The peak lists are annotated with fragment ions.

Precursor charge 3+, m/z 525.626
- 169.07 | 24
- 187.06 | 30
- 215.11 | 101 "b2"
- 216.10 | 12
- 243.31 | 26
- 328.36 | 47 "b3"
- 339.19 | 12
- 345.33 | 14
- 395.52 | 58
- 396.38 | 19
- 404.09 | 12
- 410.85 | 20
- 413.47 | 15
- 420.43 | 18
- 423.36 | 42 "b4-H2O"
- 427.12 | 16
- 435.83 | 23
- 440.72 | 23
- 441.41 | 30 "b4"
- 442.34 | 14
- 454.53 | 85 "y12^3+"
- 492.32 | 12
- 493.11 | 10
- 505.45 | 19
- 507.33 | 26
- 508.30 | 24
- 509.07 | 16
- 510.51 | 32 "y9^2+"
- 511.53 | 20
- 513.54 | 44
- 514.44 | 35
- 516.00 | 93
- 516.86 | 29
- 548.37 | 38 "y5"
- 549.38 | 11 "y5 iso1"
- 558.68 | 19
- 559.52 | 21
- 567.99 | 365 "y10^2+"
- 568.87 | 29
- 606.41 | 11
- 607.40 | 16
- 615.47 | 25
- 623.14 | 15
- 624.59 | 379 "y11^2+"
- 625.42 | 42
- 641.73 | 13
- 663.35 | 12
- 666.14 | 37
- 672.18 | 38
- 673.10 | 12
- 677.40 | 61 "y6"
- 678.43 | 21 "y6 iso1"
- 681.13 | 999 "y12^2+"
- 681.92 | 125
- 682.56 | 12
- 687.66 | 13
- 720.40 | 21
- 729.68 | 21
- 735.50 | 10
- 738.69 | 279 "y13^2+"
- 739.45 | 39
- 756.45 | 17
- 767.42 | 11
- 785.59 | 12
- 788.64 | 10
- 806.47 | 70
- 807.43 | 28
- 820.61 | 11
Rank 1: VDLIDKTLEQTTAK [0.99]
Modified residues: none
Formula: C68H119N17O25
Theoretical neutral mass: 1573.8563 Da
Matched intensity: 65%
Bonds covered: 7 of 13
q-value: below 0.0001
Neutral mass: 1573.856 Da
Stretches of unproven order: K6-L8, Q10-K14

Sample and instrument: Species in the dataset: Bathymodiolus thermophilus and Bathymodiolus azoricus. Sample conditions: material: gill tissue. The digestion used trypsin. Fragment masses are of low resolution, good to about 0.5 m/z.